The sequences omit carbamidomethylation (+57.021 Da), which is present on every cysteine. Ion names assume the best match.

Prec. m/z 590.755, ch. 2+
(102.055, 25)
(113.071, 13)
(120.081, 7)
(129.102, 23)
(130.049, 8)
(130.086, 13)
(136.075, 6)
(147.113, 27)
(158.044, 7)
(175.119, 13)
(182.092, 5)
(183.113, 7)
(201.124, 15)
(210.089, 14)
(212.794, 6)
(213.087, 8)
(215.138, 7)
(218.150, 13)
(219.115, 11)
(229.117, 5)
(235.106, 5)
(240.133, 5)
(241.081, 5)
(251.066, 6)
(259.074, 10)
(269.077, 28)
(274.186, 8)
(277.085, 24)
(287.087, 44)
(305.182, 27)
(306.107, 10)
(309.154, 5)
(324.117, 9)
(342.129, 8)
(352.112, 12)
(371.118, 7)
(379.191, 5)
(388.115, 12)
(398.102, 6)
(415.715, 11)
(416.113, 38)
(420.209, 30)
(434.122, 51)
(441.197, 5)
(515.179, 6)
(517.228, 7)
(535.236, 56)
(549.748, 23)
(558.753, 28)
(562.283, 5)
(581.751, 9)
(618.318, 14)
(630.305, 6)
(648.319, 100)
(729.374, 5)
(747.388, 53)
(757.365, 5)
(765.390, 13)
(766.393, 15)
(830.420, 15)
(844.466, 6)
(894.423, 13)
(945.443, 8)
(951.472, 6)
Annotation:
y1 +K	147.11
y2 +A	218.15
y3 +S	305.18
y4 +D	420.21
y5 +D	535.24
y6 +L	648.32
y7 +V	747.39
y8 +M[Oxidation]	894.42
b1 +[Formyl]-E	158.04
b2 +E	287.09
b3 +M[Oxidation]	434.12
y1-H2O	129.10
y1-NH3	130.09
y2-NH3	201.12
y5-H2O	517.23
y6-H2O	630.31
y7-H2O	729.37
y8-CH4SO	830.42
b2-H2O	269.08
b3-H2O	416.11
b4-H2O	515.18
a1	130.05
p-CH4SO^2	558.75
p-H2O^2	581.75
internal LD	229.12
internal EM[Oxidation]-H2O	259.07
internal EM[Oxidation]	277.09
imm. E	102.06
Best match: [Formyl]-EEM[Oxidation]VLDDSAK, probability 0.85 / another sequence or form, probability 0.15
Modified residues: formylation on the N-terminus and oxidation on M3; Monoisotopic mass: 1179.4965 Da; Cleavages seen: 9 of 9; From protein: Sarcoplasmic/endoplasmic reticulum calcium ATPase 1 (Atp2a1, Q8R429); Protein's organism: Mus musculus; Neutral mass: 1179.495 Da; Order taken from the database: none

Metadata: Species sampled: Mus musculus. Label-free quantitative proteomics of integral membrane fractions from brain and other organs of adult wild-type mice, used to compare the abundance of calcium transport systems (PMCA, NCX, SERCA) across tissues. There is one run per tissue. Conditions of this sample: genotype: wild type; material: skeletal muscle; extract: integral membrane fraction (carbonate-extracted); time: adult. Proteolysis: trypsin.